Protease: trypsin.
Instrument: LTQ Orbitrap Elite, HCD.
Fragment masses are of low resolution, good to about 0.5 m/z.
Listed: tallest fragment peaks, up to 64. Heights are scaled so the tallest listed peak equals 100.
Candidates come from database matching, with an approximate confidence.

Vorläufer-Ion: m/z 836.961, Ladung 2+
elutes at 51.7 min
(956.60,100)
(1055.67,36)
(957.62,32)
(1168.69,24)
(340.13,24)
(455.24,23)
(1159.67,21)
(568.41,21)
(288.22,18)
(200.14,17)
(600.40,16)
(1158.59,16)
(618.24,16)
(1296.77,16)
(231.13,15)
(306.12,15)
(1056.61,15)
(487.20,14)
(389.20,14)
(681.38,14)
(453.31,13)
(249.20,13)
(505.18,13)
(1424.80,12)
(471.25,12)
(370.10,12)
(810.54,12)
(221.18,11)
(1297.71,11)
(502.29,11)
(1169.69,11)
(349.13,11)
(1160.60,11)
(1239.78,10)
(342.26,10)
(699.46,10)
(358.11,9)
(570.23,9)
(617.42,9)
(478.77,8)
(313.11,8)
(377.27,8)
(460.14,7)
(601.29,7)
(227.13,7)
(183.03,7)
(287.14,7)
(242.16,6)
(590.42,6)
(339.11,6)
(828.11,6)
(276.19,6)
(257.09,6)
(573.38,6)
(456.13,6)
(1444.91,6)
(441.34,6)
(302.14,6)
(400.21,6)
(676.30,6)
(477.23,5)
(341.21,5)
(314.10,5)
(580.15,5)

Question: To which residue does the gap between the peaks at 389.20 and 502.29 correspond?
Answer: A gap of 113.09 fits leucine or isoleucine (L/I), residue mass 113.08.

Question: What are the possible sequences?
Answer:
#1 FTGAGALVPLEDIIEK, probability 0.99

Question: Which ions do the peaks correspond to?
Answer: 221.18 a2 | 231.13 b2-H2O | 249.20 b2 | 276.19 y2 | 288.22 b3-H2O | 306.12 b3 | 349.13 a4 | 377.27 b4 | 389.20 y3 | 477.23 a6 | 478.77 y8^2+ | 487.20 b6-H2O | 502.29 y4 | 505.18 b6 | 590.42 a7 | 600.40 b7-H2O or y5-NH3 | 617.42 y5 | 618.24 b7 | 699.46 b8-H2O | 828.11 prec-H2O^2+ | 956.60 y8 | 957.62 y8 iso1 | 1055.67 y9 | 1056.61 b11 | 1168.69 y10 | 1169.69 y10 iso1 | 1239.78 y11 | 1296.77 y12 | 1297.71 y12 iso1 | 1424.80 y14

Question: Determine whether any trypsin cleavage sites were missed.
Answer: None.

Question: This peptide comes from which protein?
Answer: Extracellular solute-binding protein family 1 (Ccel_0150, B8I4I4, Ruminiclostridium cellulolyticum), residues 122 to 137.